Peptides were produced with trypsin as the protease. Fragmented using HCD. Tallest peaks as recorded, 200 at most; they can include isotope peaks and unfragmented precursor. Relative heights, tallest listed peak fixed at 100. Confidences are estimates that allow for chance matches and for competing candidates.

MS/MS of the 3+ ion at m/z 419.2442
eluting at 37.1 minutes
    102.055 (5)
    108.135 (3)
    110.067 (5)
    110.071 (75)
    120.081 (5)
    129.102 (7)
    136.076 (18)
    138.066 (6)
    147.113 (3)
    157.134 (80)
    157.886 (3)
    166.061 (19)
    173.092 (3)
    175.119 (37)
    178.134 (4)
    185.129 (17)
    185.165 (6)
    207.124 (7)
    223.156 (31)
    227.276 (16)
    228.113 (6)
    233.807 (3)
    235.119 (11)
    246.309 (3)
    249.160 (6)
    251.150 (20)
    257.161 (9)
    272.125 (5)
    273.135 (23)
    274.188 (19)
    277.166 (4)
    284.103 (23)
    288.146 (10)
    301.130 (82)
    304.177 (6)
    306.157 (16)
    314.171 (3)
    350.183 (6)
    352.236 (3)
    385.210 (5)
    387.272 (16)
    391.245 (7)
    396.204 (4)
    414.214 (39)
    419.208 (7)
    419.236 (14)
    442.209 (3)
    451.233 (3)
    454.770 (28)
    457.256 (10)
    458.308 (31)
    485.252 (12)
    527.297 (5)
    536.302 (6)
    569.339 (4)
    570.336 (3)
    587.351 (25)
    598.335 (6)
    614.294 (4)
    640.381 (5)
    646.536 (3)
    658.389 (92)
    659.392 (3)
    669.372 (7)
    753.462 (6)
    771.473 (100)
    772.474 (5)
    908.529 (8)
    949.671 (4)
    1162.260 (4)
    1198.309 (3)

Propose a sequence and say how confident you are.
ALYHIAEALVR, probability 99%

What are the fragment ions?
771.473 y(7), 658.389 y(6), 301.130 int. YH, 157.134 a(2), 110.071 immonium H, 414.214 int. LYH, 175.119 y(1), 223.156 int. HI-CO, 458.308 y(4), 454.770 y(8)(2+), 587.351 y(5), 273.135 int. YH-CO, 251.150 int. HI, 274.188 y(2), 136.076 immonium Y, 185.129 b(2), 387.272 y(3), 485.252 b(4), 457.256 a(4), 257.161 y(2)-NH3, 908.529 y(8), 669.372 b(6), 753.462 y(7)-H2O, 536.302 y(9)(2+), 598.335 b(5), 640.381 y(6)-H2O, 385.210 int. IAEA, 772.474 y(7) iso1, 527.297 y(9)-H2O(2+), 272.125 int. AEA, 102.055 immonium E, 569.339 y(5)-H2O, 659.392 y(6) iso1, 451.233 int. HIAE, 570.336 a(5), 314.171 int. IAE

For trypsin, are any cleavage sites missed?
No missed cleavages.

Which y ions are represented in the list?
y1, y2, y3, y4, y5, y6, y7, y8 and y9.

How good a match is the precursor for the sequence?
Error +1.8 ppm vs. calculated m/z 419.2434.